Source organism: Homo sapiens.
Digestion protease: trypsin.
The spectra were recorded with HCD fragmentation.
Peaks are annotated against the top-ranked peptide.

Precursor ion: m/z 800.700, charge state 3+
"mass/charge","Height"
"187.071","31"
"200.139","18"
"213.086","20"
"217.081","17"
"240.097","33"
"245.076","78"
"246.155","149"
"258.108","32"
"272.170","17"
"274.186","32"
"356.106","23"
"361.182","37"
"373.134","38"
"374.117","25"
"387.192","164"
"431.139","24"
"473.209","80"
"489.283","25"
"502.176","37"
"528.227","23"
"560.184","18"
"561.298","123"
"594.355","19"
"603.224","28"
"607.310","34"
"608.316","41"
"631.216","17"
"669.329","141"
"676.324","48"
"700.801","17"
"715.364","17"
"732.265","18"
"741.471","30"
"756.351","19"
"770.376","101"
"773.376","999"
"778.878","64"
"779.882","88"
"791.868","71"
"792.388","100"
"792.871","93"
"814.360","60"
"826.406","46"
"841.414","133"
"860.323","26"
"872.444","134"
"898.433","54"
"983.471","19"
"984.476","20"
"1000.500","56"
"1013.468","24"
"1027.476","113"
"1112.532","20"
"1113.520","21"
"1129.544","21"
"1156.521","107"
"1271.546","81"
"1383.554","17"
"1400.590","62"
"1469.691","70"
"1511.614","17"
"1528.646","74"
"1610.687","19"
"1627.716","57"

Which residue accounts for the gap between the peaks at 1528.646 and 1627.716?
With a residue mass of 99.068, valine (V) matches the gap of 99.070.

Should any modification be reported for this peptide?
Affirmative: carbamylation on the N-terminus.

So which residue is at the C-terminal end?
Residue: arginine (R).

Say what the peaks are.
[(246.155, "y2 +AR"), (361.182, "y3 +D"), (561.298, "y5 +SI"), (676.324, "y6 +D"), (773.376, "y7 +P"), (387.192, "y7++"), (872.444, "y8 +V"), (1000.500, "y9 +Q"), (1129.544, "y10 +E"), (473.209, "b4"), (669.329, "b6 +PV"), (770.376, "b7 +T"), (841.414, "b8 +A"), (898.433, "b9 +G"), (1027.476, "b10 +E"), (1156.521, "b11 +E"), (1271.546, "b12 +D"), (1400.590, "b13 +E"), (700.801, "b13++"), (1528.646, "b14 +Q"), (1627.716, "b15 +V"), (814.360, "b15++"), (756.351, "y7-NH3"), (983.471, "y9-NH3"), (1383.554, "b13-NH3"), (1511.614, "b14-NH3"), (1610.687, "b15-NH3"), (187.071, "internal-GE"), (213.086, "internal-PD"), (217.081, "internal-ED-CO"), (240.097, "internal-EQ-H2O"), (245.076, "internal-ED"), (258.108, "internal-EQ"), (356.106, "internal-EED-H2O"), (373.134, "internal-DEQ"), (374.117, "internal-EED"), (431.139, "internal-GEED"), (502.176, "internal-EDEQ"), (528.227, "internal-PDSID"), (984.476, "y9-NH3 13C")]

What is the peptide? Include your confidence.
(carb)-SGERPVTAGEEDEQVPDSIDAR
Confidence in the match: 99%

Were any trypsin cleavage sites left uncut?
The peptide contains none.

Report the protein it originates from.
Cytosolic iron-sulfur assembly component 2B (CIAO2B, Q9Y3D0), residues 23 to 44.

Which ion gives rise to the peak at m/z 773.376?
m/z 773.376 is due to y7, that is, the last 7 residues (PDSIDAR), charge 1+.

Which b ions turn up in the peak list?
b4, b6, b7, b8, b9, b10, b11, b12, b13, b14 and b15.